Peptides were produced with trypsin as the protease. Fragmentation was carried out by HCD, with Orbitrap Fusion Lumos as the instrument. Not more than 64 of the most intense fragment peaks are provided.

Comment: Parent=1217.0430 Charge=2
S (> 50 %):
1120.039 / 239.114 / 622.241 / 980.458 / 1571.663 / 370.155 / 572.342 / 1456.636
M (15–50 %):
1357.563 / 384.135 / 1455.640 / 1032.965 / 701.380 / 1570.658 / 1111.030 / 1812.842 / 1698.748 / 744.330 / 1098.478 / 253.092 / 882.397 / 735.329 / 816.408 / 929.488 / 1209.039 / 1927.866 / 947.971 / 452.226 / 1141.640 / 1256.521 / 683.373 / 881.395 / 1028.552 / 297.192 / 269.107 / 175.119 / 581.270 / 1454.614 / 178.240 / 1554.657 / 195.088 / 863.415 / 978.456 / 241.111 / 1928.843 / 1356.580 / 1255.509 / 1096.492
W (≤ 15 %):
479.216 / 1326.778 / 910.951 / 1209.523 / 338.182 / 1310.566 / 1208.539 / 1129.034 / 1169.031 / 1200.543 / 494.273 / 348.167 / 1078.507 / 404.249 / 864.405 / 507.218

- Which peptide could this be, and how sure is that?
  THMHDLKDVTC(cam)DVHYENYR (very high)

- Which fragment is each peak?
  175.119  y1
239.114  b2
338.182  y2
370.155  b3
384.135  internal-MHD
452.226  y3
479.216  a4
494.273  internal-HDLK
507.218  b4
581.270  y4
622.241  b5
735.329  b6
744.330  y5
863.415  b7
881.395  y6
978.456  b8
980.458  y7
1208.539  precursor-NH3++
1209.039  precursor-NH3++ isotope
1255.509  y9
1356.580  y10
1455.640  y11
1456.636  y11 isotope
1570.658  y12
1571.663  y12 isotope
1698.748  y13

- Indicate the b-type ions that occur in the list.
  b2, b3, b4, b5, b6, b7 and b8.

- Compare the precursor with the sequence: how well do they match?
  Computed m/z 1217.0392, giving +3.2 ppm error.

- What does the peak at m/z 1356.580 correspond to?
  For m/z 1356.580, the assignment is y10: the last 10 residues (TCDVHYENYR), charge 1+.

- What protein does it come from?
  Septin-5 (Septin5, Q9Z2Q6), residues 290 to 308; number of other genes with the same peptide: 1.